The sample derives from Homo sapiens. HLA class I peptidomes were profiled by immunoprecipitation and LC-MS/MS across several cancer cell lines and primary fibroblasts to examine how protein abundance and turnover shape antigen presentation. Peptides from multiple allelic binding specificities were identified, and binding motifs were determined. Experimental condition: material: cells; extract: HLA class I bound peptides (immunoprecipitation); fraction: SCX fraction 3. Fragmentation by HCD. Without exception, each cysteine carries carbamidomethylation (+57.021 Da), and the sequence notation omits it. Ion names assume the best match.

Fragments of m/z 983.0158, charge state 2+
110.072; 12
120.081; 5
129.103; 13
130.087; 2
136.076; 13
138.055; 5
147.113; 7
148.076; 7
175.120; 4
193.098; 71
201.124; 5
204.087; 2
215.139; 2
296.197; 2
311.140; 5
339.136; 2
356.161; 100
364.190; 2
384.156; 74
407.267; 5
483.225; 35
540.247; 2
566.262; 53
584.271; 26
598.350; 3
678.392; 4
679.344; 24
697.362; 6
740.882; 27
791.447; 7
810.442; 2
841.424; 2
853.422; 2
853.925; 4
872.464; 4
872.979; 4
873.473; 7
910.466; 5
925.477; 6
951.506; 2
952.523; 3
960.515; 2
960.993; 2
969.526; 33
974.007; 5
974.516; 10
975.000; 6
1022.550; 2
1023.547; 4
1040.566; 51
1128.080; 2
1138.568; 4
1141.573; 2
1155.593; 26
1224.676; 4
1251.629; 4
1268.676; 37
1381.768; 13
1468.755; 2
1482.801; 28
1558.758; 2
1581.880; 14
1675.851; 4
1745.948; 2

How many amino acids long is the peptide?
A total of 16 residues.

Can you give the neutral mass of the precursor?
The calculation (m/z − 1.00728) × 2 returns 1964.017 Da.

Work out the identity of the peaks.
147.11,y1 +K
407.27,y3 +FI
678.39,y5 +RD
872.46,y7 +GH
969.53,y8 +P
1040.57,y9 +A
1155.59,y10 +D
1268.68,y11 +I
1381.77,y12 +I
1482.80,y13 +T
483.23,b3 +[+43.0058]-YYI
584.27,b4 +T
697.36,b5 +I
810.44,b6 +I
925.48,b7 +D
1558.76,b13
853.42,b14 2+ +F
129.10,y1-H2O
130.09,y1-NH3
951.51,y8-H2O
1022.55,y9-H2O
1023.55,y9-NH3
1138.57,y10-NH3
566.26,b4-H2O
679.34,b5-H2O
974.01,precursor-H2O 2+
215.14,int. IT
110.07,immonium H
120.08,immonium F
136.08,immonium Y
853.93,b14 2+ isotope
974.52,precursor-H2O 2+ isotope

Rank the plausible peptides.
[+43.0058]-YYITIIDAPGHRDFIK, 0.99

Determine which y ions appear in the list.
y1, y3, y5, y7, y8, y9, y10, y11, y12 and y13.

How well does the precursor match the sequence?
From the calculated m/z, 983.0151, an error of +0.7 ppm follows.

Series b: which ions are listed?
b3, b4, b5, b6, b7, b13 and b14.